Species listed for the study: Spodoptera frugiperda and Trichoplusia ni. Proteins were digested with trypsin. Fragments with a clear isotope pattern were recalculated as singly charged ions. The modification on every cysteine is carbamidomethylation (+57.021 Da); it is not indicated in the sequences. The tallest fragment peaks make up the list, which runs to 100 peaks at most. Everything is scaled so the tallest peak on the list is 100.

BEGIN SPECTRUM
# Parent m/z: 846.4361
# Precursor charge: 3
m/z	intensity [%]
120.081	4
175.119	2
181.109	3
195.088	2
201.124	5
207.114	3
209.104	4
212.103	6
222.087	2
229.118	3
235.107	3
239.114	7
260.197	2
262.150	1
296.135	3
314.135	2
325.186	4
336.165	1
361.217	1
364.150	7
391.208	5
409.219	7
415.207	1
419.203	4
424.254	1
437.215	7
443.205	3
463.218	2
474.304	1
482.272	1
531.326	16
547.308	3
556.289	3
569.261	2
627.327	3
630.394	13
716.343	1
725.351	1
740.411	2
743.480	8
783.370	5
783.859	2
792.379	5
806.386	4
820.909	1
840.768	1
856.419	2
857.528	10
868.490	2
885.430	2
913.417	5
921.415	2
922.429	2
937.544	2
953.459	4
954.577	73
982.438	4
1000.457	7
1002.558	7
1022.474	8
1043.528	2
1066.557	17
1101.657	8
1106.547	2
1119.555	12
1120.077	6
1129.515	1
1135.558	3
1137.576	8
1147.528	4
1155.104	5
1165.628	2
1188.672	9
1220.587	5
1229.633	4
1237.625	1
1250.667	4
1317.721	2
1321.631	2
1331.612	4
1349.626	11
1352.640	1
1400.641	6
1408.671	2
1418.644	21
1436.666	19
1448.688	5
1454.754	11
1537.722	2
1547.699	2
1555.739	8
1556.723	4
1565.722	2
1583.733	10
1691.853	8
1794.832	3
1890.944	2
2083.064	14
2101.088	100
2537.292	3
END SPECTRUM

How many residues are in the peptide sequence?
The peptide is 23 residues long.

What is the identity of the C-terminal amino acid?
Arginine, R.

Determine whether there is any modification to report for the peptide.
No, none.

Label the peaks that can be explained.
F immonium (120.08) | y1 (175.12) | AH-CO internal (181.11) | a2 (201.12) | SF-CO internal (207.11) | AH internal (209.10) | PN internal (212.10) | b2 (229.12) | SF internal (235.11) | y2 (262.15) | PNL internal (325.19) | y3 (361.22) | ESF internal (364.15) | a4 (409.22) | b4-H2O (419.20) | PNLV internal (424.25) | b4 (437.22) | y4 (474.30) | PLRD internal (482.27) | y5 (531.33) | y6 (630.39) | y7 (743.48) | b14-H2O²⁺ (783.37) | b14-NH3²⁺ (783.86) | b14²⁺ (792.38) | parent-NH3³⁺ (840.77) | y8 (857.53) | y9-NH3 (937.54) | y9 (954.58) | y10 (1101.66) | b10 (1106.55) | y21²⁺ (1155.10) | y11 (1188.67) | b11 (1220.59) | y12 (1317.72) | a12 (1321.63) | b12-H2O (1331.61) | b12 (1349.63) | a13 (1408.67) | b13-H2O (1418.64) | b13 (1436.67) | a14 (1555.74) | b14-H2O (1565.72) | b14 (1583.73) | b16 (1794.83) | y17 (1890.94) | y19-H2O (2083.06) | y19 (2101.09) | parent (2537.29)

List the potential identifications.
EVAHPLRDGMNESFPNLVGLVSR - very strong

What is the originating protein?
Failed axon connections (LOC113495770, A0A7E5VQC0, Trichoplusia ni), residues 277 to 299.

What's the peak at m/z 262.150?
At m/z 262.150: y2, corresponding to the last 2 residues (SR), charge 1+.

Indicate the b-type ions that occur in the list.
b2, b4, b10, b11, b12, b13, b14 and b16.

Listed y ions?
y1, y2, y3, y4, y5, y6, y7, y8, y9, y10, y11, y12, y17, y19 and y21.